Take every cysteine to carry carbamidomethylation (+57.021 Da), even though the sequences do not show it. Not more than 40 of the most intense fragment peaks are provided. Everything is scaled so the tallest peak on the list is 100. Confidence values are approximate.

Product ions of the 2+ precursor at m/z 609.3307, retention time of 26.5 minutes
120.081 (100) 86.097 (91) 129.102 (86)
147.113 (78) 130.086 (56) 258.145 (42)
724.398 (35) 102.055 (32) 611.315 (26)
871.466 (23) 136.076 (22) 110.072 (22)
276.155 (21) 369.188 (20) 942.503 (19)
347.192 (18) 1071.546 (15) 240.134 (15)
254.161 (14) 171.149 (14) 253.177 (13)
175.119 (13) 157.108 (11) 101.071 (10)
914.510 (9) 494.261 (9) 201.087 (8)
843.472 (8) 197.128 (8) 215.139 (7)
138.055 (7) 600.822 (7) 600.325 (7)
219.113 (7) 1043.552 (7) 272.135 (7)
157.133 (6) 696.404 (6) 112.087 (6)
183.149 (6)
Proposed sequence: RPDLEIFAEK
Confidence: high
PTMs: none | Chemical formula: C55H88N14O17 | Calculated mass: 1216.6452 Da | Precursor error: +1.4 ppm | Bond coverage: 7 of 9 | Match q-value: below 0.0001 | Organism: Aliivibrio salmonicida | Measured neutral mass: 1216.647 Da
Annotation: {"147.113": "y1", "276.155": "y2", "347.192": "y3", "494.261": "y4", "254.161": "b2", "369.188": "b3", "611.315": "b5", "724.398": "b6", "871.466": "b7", "942.503": "b8", "1071.546": "b9", "129.102": "y1-H2O", "130.086": "y1-NH3", "258.145": "y2-H2O", "696.404": "a6", "843.472": "a7", "914.510": "a8", "1043.552": "a9", "600.325": "parent-H2O++", "600.822": "parent-NH3++", "201.087": "int(AE)", "219.113": "int(FA)", "86.097": "Imm-L/I", "102.055": "Imm-E", "112.087": "Imm-R-NH3", "120.081": "Imm-F"}

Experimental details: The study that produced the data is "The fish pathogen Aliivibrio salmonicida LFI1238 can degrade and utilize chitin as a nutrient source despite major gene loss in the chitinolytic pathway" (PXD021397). Sample from Aliivibrio salmonicida LFI1238. Experimental condition: strain: LFI1238; medium: minimal medium with 1% beta-chitin as sole carbon source; time: mid-exponential phase. The peptides result from digestion with trypsin. How were the spectra acquired? On Q Exactive, using HCD.